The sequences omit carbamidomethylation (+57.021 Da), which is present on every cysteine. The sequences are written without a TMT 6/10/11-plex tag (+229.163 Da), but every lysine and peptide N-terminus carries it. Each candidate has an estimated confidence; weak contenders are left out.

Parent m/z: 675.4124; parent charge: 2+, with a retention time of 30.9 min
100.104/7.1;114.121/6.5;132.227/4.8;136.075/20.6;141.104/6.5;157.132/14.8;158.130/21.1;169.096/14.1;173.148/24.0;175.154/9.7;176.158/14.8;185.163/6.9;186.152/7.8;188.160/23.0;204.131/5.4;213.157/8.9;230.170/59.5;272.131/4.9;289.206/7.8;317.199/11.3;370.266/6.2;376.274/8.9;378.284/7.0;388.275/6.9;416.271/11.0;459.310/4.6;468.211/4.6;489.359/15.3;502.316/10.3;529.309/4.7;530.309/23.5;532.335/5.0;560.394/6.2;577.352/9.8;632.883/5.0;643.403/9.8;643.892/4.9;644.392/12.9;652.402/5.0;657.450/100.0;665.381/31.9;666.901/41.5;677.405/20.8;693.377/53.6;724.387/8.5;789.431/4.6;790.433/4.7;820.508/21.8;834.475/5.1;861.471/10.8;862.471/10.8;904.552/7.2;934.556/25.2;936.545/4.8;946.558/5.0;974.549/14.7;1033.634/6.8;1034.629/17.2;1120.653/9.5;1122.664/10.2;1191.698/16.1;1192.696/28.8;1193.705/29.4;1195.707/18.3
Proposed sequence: SVNYPALK
Match confidence: firm
PTMs: only the fixed ones
Precursor mass error: -1.3 ppm
Share of listed intensity explained: 56%
Bond coverage: 7 of 7
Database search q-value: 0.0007
Fragment annotation: 136.075 Y immonium, 141.104 internal PA-CO, 169.096 internal PA, 230.170 whole tag, 289.206 a1, 317.199 b1, 376.274 y1, 388.275 a2, 416.271 b2, 489.359 y2, 502.316 a3, 530.309 b3, 560.394 y3, 657.450 y4, 665.381 a4, 666.901 precursor-NH3^2+, 693.377 b4, 790.433 b5, 820.508 y5, 861.471 b6, 862.471 b6 M+1, 934.556 y6, 946.558 a7, 974.549 b7, 1033.634 y7

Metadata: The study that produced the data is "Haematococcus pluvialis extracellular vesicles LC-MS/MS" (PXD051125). Recorded for this sample: organism: Haematococcus pluvialis; material: extracellular vesicles from culture medium; treatment: high light (350 µmol/m2/s) and sodium acetate (45 mM) stress; extract: exosome protein extraction kit, tryptic peptides; method: TMT labelling, HPLC fractionation, LC-MS/MS. Digestion enzyme: trypsin.